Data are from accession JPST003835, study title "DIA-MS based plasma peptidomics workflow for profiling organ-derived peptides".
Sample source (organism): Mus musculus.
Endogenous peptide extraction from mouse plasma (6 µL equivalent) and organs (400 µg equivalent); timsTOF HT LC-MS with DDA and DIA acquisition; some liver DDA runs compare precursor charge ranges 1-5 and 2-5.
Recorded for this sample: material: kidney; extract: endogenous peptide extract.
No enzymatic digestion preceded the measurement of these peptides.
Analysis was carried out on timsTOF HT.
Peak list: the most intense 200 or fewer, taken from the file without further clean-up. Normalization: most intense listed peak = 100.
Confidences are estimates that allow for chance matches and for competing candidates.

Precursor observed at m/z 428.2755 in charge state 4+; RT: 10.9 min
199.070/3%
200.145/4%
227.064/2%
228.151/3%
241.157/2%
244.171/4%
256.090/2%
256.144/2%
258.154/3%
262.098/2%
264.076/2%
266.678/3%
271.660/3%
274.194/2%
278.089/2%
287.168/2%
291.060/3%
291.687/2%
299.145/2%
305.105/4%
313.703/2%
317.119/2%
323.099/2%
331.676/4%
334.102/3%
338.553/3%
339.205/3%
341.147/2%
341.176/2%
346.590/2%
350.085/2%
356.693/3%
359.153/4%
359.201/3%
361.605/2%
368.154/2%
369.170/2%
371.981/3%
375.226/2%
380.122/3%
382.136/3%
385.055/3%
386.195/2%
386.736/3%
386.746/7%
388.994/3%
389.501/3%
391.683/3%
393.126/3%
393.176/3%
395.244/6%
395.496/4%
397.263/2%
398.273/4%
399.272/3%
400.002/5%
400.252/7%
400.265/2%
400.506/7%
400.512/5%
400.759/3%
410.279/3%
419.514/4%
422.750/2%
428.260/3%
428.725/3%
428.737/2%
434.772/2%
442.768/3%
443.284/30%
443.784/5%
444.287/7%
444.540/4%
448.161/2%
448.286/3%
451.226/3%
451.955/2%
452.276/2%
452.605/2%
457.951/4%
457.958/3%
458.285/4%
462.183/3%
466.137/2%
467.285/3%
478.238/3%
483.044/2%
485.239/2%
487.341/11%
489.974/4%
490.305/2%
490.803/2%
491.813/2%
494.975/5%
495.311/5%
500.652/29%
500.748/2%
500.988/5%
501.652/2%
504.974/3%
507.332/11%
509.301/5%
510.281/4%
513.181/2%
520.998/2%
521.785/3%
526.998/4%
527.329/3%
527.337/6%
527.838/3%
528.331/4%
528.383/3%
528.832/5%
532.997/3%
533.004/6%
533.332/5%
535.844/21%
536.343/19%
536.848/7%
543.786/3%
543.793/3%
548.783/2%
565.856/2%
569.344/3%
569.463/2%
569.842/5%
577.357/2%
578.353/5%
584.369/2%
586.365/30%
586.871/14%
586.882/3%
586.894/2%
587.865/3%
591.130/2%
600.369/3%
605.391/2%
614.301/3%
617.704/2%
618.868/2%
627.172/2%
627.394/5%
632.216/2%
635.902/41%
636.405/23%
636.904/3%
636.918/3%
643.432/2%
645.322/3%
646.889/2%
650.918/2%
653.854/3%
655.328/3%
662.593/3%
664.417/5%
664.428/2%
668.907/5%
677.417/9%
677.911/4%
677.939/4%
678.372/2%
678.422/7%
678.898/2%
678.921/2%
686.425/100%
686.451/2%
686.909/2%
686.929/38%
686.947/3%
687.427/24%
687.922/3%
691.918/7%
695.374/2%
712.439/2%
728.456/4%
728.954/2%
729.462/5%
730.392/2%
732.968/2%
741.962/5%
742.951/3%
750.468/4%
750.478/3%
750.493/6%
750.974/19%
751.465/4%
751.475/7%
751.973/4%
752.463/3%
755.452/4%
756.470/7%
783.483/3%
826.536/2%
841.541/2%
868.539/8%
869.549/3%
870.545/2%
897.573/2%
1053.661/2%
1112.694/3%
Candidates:
  LPKTVTGKIERAKLR | 0.99
Modified residues: none
Elemental formula: C76H140N24O20
Monoisotopic mass: 1709.0676 Da
Matched intensity: 52%
Cleavages seen: 11 of 14
Protein match: Acyl-coenzyme A synthetase ACSM2, mitochondrial (Acsm2, Q8K0L3)
Taxon: Mus musculus
Observed mass: 1709.073 Da
Order not fixed by the main ion series: A12-R15
Peak assignments:
487.341	y4
244.171	y4++
643.432	y5
386.746	y6++
443.284	y7++
507.332	y8++
338.553	y8+++
535.844	y9++
586.365	y10++
635.902	y11++
686.425	y12++
457.951	y12+++
750.468	y13++
500.652	y13+++
533.004	y14+++
400.002	y14++++
313.703	y5-NH3++
755.452	y6-NH3
868.539	y7-NH3
434.772	y7-NH3++
1053.661	y9-NH3
527.337	y9-NH3++
577.357	y10-H2O++
627.394	y11-NH3++
677.417	y12-H2O++
677.911	y12-NH3++
741.962	y13-NH3++
400.252	TGKI internal
527.329	KIER internal
443.784	y7++ iso1
458.285	y12+++ iso1
500.988	y13+++ iso1
527.838	y9-NH3++ iso1
536.343	y9++ iso1
536.848	y9++ iso2
586.871	y10++ iso1
636.405	y11++ iso1
636.904	y11++ iso2
686.929	y12++ iso1
687.427	y12++ iso2
687.922	y12++ iso3
869.549	y7-NH3 iso1
870.545	y7-NH3 iso2